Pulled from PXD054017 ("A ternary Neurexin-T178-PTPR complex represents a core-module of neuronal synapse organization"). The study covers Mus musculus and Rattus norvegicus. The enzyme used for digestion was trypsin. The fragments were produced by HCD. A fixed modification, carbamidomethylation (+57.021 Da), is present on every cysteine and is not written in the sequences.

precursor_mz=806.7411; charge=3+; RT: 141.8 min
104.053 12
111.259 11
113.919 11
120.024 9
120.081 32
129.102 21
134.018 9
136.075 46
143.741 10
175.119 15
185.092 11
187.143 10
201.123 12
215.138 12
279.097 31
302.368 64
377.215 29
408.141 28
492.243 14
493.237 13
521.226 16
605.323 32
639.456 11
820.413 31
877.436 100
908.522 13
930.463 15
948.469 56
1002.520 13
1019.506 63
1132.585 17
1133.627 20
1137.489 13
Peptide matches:
* YDELYSSLTTLLAAGSQLDTTR, 99%
Modifications: none
Chemical formula: C105H168N26O39
Calculated monoisotopic mass: 2417.1962 Da
Mass error: +2.2 ppm
Share of listed intensity explained: 66%
Backbone bonds with an ion: 12 of 21
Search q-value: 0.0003
Source protein: E3 ubiquitin-protein ligase UBR4 (Ubr4, A2AN08)
Measured neutral mass: 2417.201 Da
Annotated peaks: 175.119 = y1, 377.215 = y3, 492.243 = y4, 605.323 = y5, 820.413 = y7, 877.436 = y8, 948.469 = y9, 1019.506 = y10, 1132.585 = y11, 279.097 = b2, 408.141 = b3, 521.226 = b4, 930.463 = y9-H2O, 187.143 = int LT-CO, 201.123 = int SL, 215.138 = int LT, 136.075 = Imm-Y